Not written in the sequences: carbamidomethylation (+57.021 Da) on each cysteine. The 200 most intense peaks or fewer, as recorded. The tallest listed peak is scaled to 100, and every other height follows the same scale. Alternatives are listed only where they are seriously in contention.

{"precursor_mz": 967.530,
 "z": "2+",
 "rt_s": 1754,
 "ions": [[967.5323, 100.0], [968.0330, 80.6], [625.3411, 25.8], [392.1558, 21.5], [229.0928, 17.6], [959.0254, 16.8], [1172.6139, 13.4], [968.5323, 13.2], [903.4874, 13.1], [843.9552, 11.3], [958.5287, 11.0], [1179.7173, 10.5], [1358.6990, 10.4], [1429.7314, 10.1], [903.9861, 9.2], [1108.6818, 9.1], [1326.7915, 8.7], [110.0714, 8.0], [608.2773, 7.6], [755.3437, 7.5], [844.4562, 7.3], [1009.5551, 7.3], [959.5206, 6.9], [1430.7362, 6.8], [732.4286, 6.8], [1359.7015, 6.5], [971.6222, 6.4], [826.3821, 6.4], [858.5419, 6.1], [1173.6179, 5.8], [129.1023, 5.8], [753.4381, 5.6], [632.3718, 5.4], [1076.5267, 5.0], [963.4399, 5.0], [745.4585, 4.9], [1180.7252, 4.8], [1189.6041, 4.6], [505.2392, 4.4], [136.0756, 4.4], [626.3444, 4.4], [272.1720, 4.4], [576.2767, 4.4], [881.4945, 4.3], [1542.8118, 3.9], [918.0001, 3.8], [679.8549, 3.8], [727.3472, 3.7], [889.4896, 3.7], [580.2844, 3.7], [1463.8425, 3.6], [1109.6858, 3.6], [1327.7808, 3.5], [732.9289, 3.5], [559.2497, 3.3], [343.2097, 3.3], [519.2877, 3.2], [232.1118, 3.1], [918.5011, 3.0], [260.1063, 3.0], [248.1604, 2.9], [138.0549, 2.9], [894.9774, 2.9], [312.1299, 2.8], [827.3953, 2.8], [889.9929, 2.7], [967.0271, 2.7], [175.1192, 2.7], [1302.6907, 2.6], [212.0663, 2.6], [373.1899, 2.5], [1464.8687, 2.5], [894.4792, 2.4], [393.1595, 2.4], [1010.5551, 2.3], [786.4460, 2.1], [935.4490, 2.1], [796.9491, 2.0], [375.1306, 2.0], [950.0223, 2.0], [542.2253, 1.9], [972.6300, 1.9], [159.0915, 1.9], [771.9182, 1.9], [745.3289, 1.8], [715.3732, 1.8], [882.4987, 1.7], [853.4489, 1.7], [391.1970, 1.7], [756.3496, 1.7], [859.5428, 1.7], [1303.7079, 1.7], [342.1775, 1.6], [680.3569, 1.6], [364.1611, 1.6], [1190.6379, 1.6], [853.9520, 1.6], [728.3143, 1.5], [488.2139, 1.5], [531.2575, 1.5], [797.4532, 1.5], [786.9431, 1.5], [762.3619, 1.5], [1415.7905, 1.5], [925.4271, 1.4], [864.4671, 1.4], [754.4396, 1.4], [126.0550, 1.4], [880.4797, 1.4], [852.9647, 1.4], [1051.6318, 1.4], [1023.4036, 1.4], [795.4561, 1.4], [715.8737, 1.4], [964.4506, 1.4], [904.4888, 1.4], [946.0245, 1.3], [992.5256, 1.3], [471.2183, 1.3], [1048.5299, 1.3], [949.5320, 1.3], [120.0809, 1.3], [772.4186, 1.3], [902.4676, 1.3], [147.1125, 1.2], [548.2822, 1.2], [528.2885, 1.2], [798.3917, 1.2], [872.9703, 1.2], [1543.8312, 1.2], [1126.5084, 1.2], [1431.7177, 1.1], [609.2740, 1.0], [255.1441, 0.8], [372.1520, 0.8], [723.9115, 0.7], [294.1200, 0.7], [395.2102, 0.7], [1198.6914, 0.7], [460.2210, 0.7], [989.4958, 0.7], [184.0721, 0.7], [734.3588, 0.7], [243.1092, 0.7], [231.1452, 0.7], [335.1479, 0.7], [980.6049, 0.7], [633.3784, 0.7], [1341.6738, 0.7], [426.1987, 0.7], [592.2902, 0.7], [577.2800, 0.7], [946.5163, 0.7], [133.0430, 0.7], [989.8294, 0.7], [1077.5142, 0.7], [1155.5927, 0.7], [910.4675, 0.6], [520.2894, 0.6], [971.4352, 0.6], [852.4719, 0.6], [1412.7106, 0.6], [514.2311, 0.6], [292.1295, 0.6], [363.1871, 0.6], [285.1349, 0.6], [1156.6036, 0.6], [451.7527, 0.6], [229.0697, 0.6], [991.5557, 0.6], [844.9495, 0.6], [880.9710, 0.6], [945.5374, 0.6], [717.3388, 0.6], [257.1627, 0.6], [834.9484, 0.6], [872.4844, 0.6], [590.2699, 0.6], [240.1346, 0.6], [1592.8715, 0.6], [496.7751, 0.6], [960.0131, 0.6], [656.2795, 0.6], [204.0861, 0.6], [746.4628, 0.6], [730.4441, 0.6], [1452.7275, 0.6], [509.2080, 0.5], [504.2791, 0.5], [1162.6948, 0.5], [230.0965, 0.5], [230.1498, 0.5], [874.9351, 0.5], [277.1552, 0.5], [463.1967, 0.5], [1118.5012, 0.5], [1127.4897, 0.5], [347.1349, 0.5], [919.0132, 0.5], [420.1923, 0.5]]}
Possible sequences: {"VGGQEHFAHLLILRDTK": 0.99}
Mods: none
Calculated monoisotopic mass: 1933.0534 Da
Backbone bonds with an ion: 15 of 16
Neutral mass: 1933.045 Da
Order not fixed by the main ion series: G3-Q4
Ion assignments:
147.1125 → y1
248.1604 → y2
363.1871 → y3
519.2877 → y4
632.3718 → y5
745.4585 → y6
858.5419 → y7
971.6222 → y8
1108.6818 → y9
1179.7173 → y10
1326.7915 → y11
1463.8425 → y12
732.4286 → y12(2+)
1592.8715 → y13
796.9491 → y13(2+)
889.4896 → y15(2+)
918.0001 → y16(2+)
342.1775 → b4
471.2183 → b5
608.2773 → b6
755.3437 → b7
826.3821 → b8
963.4399 → b9
1076.5267 → b10
1189.6041 → b11
1302.6907 → b12
1415.7905 → b13
786.4460 → b14(2+)
843.9552 → b15(2+)
894.4792 → b16(2+)
230.1498 → y2-18
1162.6948 → y10-17
723.9115 → y12-17(2+)
852.4719 → y14-17(2+)
880.4797 → y15-18(2+)
590.2699 → b6-18
834.9484 → b15-18(2+)
129.1023 → a2
580.2844 → a6
727.3472 → a7
798.3917 → a8
935.4490 → a9
1048.5299 → a10
958.5287 → p-18(2+)
959.0254 → p-17(2+)
967.5323 → p(2+)
243.1092 → int. GGQ
285.1349 → int. HF
372.1520 → int. GGQE
110.0714 → immonium H
120.0809 → immonium F
520.2894 → y4+i
633.3784 → y5+i
732.9289 → y12(2+)+i
746.4628 → y6+i
756.3496 → b7+i
786.9431 → b14(2+)+i
797.4532 → y13(2+)+i
844.4562 → b15(2+)+i
859.5428 → y7+i
889.9929 → y15(2+)+i
894.9774 → b16(2+)+i
918.5011 → y16(2+)+i
959.5206 → p-17(2+)+i
964.4506 → b9+i
968.0330 → p(2+)+i
968.5323 → p(2+)+2i
972.6300 → y8+i
1109.6858 → y9+i
1180.7252 → y10+i

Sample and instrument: Organism: Homo sapiens. Conditions of this sample: material: urine; clinical group: healthy; extract: protein fraction (ultrafiltration retentate, digested); fraction: fraction 7-9; method: LC-MS/MS, Q Exactive. Fragmented using HCD.